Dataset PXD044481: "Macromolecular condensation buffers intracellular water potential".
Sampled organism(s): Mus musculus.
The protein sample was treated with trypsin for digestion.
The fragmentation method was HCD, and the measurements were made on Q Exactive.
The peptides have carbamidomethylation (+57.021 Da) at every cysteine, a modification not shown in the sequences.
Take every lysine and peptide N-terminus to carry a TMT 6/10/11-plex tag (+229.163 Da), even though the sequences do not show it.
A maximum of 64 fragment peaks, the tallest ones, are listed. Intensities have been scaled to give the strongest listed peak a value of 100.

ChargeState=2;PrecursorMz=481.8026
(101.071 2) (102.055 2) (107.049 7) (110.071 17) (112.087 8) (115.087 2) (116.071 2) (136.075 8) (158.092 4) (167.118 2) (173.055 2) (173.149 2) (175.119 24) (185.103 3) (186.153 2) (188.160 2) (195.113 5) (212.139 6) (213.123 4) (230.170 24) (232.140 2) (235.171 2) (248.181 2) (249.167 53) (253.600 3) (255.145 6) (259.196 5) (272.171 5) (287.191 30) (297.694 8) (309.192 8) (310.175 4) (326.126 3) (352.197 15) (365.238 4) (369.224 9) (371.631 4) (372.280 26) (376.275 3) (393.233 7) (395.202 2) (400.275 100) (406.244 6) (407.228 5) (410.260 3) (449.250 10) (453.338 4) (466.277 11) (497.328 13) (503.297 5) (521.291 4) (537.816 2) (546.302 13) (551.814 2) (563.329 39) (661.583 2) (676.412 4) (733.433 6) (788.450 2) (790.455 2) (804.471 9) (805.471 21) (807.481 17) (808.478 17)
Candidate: GLPPPPR, probability 60% / GIPPPPR, probability 35%
The sequence fits with Ile and with Leu.
Precursor neutral mass: 961.591 Da
Interpreted peaks (top candidate): {"175.119": "y1", "272.171": "y2", "369.224": "y3", "466.277": "y4", "563.329": "y5", "676.412": "y6", "287.191": "b1", "400.275": "b2", "497.328": "b3", "158.092": "y1-NH3", "255.145": "y2-NH3", "352.197": "y3-NH3", "449.250": "y4-NH3", "546.302": "y5-NH3", "259.196": "a1", "372.280": "a2", "167.118": "internal-PP-CO", "195.113": "internal-PP", "112.087": "imm R-NH3", "230.170": "intact tag"}